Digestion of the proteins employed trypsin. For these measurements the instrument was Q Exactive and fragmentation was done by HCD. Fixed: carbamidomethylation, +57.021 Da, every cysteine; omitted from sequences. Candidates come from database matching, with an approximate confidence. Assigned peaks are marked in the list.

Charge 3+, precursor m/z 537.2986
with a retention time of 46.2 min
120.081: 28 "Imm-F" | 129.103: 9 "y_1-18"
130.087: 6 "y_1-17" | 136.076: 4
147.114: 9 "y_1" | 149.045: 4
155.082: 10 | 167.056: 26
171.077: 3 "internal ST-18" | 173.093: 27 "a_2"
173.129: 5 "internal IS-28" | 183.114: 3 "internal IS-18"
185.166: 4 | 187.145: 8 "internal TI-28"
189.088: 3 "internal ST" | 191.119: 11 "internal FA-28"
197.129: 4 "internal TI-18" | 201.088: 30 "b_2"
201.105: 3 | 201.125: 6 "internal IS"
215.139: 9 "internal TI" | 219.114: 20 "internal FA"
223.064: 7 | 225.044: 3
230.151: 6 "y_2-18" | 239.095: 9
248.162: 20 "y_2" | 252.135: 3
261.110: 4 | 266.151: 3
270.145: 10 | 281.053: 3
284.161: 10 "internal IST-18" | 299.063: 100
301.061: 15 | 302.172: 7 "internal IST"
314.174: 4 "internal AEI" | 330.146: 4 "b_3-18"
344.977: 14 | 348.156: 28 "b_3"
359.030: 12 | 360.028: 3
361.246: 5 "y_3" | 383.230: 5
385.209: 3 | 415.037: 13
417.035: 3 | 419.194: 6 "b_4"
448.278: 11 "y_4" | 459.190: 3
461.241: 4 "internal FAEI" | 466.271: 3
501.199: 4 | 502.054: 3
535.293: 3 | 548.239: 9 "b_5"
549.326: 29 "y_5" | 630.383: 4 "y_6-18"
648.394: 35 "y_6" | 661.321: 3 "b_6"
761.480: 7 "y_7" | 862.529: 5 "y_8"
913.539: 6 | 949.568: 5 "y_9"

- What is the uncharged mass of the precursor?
  1608.874 Da [(m/z − 1.00728) × 3].

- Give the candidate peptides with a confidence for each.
  AEFAEISTIVTSLTK [secure, 99%]

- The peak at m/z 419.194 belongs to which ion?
  Ion: b_4. m/z: 419.194. Corresponds to the first 4 residues (AEFA), charge 1+.

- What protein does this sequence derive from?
  Albumin (ALB, Q6WDN9, Cavia porcellus), residues 250 to 264.